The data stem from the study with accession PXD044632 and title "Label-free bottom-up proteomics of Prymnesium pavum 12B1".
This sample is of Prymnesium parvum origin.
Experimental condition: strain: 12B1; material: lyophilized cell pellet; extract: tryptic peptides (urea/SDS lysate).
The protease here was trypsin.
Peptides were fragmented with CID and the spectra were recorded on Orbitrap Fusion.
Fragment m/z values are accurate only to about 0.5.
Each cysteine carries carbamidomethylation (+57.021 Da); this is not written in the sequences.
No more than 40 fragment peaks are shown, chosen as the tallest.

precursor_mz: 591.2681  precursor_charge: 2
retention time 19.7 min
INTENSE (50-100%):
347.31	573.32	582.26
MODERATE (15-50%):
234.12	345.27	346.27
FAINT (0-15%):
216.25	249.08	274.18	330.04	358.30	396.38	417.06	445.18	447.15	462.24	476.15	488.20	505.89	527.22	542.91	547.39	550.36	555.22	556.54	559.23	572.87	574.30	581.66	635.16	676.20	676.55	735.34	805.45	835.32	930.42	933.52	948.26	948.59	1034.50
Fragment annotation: y2+ +SK (234.12) | y3+ +I (347.31) | y5+ +EA (547.39) | y5++ (274.18) | y6+ +E (676.55) | y7+ +E (805.45) | y8+ +Q (933.52) | y9+ +T (1034.50) | b2+ +M(+15.99)T (249.08) | b5+ +QEE (635.16) | b7+ +EA (835.32) | b8+ +I (948.59) | y2-H2O+ (216.25) | b4-H2O+ (488.20) | b8-H2O+ (930.42) | precursor-H2O++ (582.26)
Match: M(+15.99)TQEEEAISK
Probability correct: 99%
Modified residues: oxidation on M1; Formula: C47H80N12O21S; Calculated monoisotopic mass: 1180.5282 Da; Precursor mass error: -5.5 ppm; Explained intensity: 50%; Bond coverage: 7 of 9; Protein: NmrA-like domain-containing protein (AB1Y20_003022, A0AB34JDD6); Residues: 295-304; Taxon: Prymnesium parvum; Residues the ladder does not order: E6-A7, S9-K10